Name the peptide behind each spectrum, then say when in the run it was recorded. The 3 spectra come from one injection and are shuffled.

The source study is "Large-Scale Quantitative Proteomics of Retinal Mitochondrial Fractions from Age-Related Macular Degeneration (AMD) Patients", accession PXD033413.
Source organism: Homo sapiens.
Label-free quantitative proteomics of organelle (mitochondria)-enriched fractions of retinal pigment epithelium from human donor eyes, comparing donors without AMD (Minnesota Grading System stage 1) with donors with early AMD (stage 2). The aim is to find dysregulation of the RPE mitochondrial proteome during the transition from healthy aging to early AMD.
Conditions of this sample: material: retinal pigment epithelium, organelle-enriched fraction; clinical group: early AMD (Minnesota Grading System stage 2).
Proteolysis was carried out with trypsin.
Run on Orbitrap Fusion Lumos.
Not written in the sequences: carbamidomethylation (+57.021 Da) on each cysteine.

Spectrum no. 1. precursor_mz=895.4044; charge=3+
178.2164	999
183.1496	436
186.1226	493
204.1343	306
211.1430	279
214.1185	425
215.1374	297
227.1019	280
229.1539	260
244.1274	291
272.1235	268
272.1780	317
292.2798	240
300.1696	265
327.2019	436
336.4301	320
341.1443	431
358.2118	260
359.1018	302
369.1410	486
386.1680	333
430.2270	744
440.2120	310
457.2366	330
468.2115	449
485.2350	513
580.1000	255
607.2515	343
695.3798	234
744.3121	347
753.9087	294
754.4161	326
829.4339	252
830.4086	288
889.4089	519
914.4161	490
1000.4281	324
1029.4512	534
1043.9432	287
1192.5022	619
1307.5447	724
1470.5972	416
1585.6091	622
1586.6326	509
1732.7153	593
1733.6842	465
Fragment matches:
- internal PI-CO, 183.1496
- internal VN-CO, 186.1226
- internal PI, 211.1430
- internal VN, 214.1185
- a3, 244.1274
- b3, 272.1235
- internal NVI, 327.2019
- internal PIF, 358.2118
- b4-NH3, 369.1410
- b4, 386.1680
- a5, 457.2366
- b5-NH3, 468.2115
- b5, 485.2350
- y5, 607.2515
- y6, 744.3121
- precursor-H2O³⁺, 889.4089
- y8, 914.4161
- y17²⁺, 1000.4281
- y9, 1029.4512
- y18²⁺, 1043.9432
- y10, 1192.5022
- y11, 1307.5447
- y12, 1470.5972
- y13, 1585.6091
- y14, 1732.7153
Peptide: N(+0.98)GVNVISGPIFDYDYDGLHDTEDK (prob. 0.90)
Elution time: 124.8 minutes

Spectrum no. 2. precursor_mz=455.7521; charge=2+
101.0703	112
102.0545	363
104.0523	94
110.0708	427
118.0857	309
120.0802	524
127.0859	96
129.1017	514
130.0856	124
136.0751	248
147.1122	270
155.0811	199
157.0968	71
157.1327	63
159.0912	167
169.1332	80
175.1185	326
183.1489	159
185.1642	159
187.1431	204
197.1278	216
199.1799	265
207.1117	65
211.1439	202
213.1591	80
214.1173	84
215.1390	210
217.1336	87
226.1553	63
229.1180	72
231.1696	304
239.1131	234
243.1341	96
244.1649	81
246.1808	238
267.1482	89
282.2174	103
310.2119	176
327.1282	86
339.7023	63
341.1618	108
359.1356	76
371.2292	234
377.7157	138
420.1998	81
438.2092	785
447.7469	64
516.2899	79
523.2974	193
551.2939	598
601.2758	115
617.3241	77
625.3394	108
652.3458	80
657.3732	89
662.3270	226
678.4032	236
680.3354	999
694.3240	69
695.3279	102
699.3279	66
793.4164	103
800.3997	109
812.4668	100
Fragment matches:
- immonium Q, 101.0703
- immonium E, 102.0545
- immonium H, 110.0708
- y1, 118.0857
- y2-H2O, 213.1591
- y2, 231.1696
- b2, 239.1131
- b5-H2O²⁺, 267.1482
- b4-H2O, 420.1998
- b4, 438.2092
- a5, 523.2974
- b5, 551.2939
- b6-H2O, 662.3270
- b6, 680.3354
- b7, 793.4164
Peptide: HTAQIEIV (prob. 0.95)
Elution time: 49.8 minutes

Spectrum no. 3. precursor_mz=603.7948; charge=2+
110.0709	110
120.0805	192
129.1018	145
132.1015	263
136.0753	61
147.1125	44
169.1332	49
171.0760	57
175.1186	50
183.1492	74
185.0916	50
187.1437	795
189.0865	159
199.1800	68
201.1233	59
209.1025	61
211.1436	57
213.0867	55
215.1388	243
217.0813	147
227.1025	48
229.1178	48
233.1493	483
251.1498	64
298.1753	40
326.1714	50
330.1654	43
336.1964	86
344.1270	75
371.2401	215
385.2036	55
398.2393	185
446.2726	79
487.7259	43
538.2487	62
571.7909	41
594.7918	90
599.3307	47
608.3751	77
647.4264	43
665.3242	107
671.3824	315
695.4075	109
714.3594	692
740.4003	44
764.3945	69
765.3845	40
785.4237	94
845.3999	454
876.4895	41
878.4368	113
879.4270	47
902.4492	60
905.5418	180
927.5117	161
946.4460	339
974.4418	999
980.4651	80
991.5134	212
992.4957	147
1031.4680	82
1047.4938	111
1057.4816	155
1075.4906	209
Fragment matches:
- y1, 132.1015
- a2, 187.1437
- b2, 215.1388
- y2, 233.1493
- internal PMD, 344.1270
- b3, 371.2401
- internal RPM, 385.2036
- b8²⁺, 487.7259
- b9²⁺, 538.2487
- precursor-H2O²⁺, 594.7918
- b5, 599.3307
- b6, 714.3594
- b7, 845.3999
- a8, 946.4460
- b8, 974.4418
- a9, 1047.4938
- b9-H2O, 1057.4816
- b9, 1075.4906
Peptide: TIRPMDMETI (prob. 0.99)
Elution time: 71.4 minutes